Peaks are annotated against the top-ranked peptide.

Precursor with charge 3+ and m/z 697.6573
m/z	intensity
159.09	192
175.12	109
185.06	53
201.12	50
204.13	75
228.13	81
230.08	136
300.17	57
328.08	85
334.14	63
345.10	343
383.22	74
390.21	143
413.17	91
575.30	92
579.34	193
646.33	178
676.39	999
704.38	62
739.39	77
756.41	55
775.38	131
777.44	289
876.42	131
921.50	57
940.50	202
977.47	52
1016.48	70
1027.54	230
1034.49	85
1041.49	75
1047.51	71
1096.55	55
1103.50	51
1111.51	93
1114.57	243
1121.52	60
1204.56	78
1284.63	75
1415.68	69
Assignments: 159.09 is Imm-W, 175.12 is y1, 230.08 is b2, 328.08 is b3-NH3, 334.14 is internal-AFD, 345.10 is b3, 383.22 is y3, 579.34 is y5, 676.39 is y6, 777.44 is y7, 940.50 is y8, 1027.54 is y9, 1096.55 is y10-H2O, 1114.57 is y10, 1415.68 is y12
Candidate: DNDLAFDWSSYTPPVAHR
Probability correct: 99%
Modified residues: none | Error: +0.3 ppm | Matched intensity: 62% | Measured neutral mass: 2089.950 Da

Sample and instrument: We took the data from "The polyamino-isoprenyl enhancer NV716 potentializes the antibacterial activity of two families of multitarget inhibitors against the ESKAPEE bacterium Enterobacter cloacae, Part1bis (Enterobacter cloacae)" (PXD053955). Taxonomy: Enterobacter cloacae. Proteolytic enzyme: trypsin. Instrument for these spectra: Q Exactive Plus. Processing: isotope clusters collapsed and converted to charge 1; other peaks left as measured.